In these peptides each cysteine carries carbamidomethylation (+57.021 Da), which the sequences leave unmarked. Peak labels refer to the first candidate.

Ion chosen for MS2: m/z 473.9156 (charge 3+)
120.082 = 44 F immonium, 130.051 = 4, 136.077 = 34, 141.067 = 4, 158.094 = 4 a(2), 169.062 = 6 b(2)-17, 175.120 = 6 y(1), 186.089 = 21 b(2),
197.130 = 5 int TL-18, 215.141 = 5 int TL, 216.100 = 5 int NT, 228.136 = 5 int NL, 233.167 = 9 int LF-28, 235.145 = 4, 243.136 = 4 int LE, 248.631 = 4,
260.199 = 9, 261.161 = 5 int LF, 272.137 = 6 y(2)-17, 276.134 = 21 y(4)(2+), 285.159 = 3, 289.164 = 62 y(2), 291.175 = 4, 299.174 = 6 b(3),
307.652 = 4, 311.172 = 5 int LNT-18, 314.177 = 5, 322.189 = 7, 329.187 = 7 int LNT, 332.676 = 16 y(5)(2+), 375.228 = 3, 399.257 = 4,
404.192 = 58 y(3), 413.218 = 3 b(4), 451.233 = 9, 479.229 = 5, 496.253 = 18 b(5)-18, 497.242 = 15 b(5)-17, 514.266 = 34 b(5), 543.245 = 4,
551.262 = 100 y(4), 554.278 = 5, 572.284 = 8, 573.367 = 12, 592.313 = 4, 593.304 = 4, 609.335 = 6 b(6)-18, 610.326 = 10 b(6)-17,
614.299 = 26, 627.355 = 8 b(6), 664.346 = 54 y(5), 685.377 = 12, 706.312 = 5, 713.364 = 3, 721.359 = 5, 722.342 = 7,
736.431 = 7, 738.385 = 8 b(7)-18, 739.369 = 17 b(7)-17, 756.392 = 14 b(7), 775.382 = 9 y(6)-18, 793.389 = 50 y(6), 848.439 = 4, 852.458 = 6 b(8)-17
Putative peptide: ANLNTLELFDNR (secure)
Elemental formula: C61H98N18O21 | Cleavages seen: 10 of 11 | Organism: Homo sapiens | Observed mass: 1418.725 Da | Order not fixed by the main ion series: A1-N2

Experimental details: The biological source of the sample is Homo sapiens. Fragment ions were generated by HCD.